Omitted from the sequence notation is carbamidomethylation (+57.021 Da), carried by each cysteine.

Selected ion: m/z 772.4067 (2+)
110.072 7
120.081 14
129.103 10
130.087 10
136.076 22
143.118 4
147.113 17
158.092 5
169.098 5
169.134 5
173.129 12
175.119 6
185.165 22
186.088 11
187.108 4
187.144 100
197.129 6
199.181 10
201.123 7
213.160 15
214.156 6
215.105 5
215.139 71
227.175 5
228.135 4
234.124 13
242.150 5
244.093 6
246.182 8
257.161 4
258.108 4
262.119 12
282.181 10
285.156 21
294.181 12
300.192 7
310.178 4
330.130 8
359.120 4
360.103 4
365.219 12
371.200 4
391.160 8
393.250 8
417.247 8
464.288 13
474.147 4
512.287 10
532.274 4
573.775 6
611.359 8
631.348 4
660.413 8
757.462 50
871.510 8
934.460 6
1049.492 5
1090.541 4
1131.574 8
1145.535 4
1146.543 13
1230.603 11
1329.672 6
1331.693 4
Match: TLVDDENPPVAFVK (0.99)
Formula: C70H110N16O23 | Cleavages seen: 9 of 13 | From protein: WD repeat-containing protein wdr-5.1 (wdr-5.1, Q17963) | Residues: 250-263 | Protein's organism: Caenorhabditis elegans | Measured neutral mass: 1542.799 Da
Fragment assignments:
| m/z | ion |
|---|---|
| 120.081 | Imm-F |
| 129.103 | y1-H2O+ |
| 130.087 | y1-NH3+ |
| 147.113 | y1+ |
| 185.165 | int. LV-CO |
| 187.144 | a2+ |
| 197.129 | b2-H2O+ |
| 213.160 | int. LV |
| 215.139 | b2+ |
| 244.093 | int. EN |
| 246.182 | y2+ |
| 294.181 | int. PPV |
| 330.130 | int. VDD |
| 359.120 | int. DEN |
| 360.103 | int. DDE |
| 365.219 | int. PPVA |
| 393.250 | y3+ |
| 417.247 | int. VAFV |
| 464.288 | y4+ |
| 474.147 | int. DDEN |
| 512.287 | int. PPVAF |
| 611.359 | int. PPVAFV |
| 660.413 | y6+ |
| 757.462 | y7+ |
| 871.510 | y8+ |
| 1230.603 | y11+ |
| 1329.672 | y12+ |

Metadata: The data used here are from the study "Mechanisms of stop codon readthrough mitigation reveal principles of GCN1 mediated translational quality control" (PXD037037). Species listed for the study: Caenorhabditis elegans and Homo sapiens. Proteolytic enzyme: trypsin. Instrument: Q Exactive HF, HCD.